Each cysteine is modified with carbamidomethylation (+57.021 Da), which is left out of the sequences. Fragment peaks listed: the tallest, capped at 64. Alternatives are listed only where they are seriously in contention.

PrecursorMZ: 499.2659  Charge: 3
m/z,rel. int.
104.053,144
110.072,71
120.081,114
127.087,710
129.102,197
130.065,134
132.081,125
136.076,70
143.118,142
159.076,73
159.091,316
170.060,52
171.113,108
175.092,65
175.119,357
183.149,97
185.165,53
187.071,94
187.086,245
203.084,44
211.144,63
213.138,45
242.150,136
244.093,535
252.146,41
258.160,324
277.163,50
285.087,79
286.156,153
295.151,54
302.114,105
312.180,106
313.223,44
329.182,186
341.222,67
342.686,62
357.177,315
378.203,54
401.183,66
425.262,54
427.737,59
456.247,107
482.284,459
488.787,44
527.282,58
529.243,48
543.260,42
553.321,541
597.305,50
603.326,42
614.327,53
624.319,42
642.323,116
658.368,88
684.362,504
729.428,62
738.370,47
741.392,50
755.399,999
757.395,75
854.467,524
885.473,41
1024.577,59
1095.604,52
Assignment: VWDAGLVAMAGIHR
Conf.: confident, 99%
Not ruled out: -
Calculated mass: 1494.7766 Da; Mass error: -0.5 ppm; Intensity explained: 71%; Cleavages seen: 12 of 13; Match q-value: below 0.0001; Measured neutral mass: 1494.776 Da
Annotation:
m/z 104.053: Imm-M
m/z 110.072: Imm-H
m/z 143.118: internal GL-CO
m/z 159.076: internal DA-CO
m/z 159.091: Imm-W
m/z 171.113: internal GL
m/z 175.092: internal AM-CO
m/z 175.119: y1
m/z 187.071: internal DA
m/z 203.084: internal AM
m/z 213.138: y3 2+
m/z 242.150: internal AGL
m/z 244.093: internal DAG
m/z 258.160: a2
m/z 277.163: y5 2+
m/z 286.156: b2
m/z 295.151: y2-NH3
m/z 302.114: internal WD
m/z 312.180: y2
m/z 342.686: y6 2+
m/z 357.177: internal DAGL
m/z 378.203: y7 2+
m/z 401.183: b3
m/z 425.262: y3
m/z 427.737: y8 2+
m/z 482.284: y4
m/z 529.243: b5
m/z 553.321: y5
m/z 597.305: y12-NH3 2+
m/z 614.327: a6
m/z 624.319: b6-H2O
m/z 642.323: b6
m/z 684.362: y6
m/z 738.370: y7-NH3
m/z 741.392: b7
m/z 755.399: y7
m/z 854.467: y8
m/z 1024.577: y10
m/z 1095.604: y11

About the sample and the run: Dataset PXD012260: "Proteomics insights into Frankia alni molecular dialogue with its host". Organism(s): Frankia alni ACN14a. Sample conditions: strain: ACN14a. Digested with trypsin. The experiment used Q Exactive as its mass spectrometer.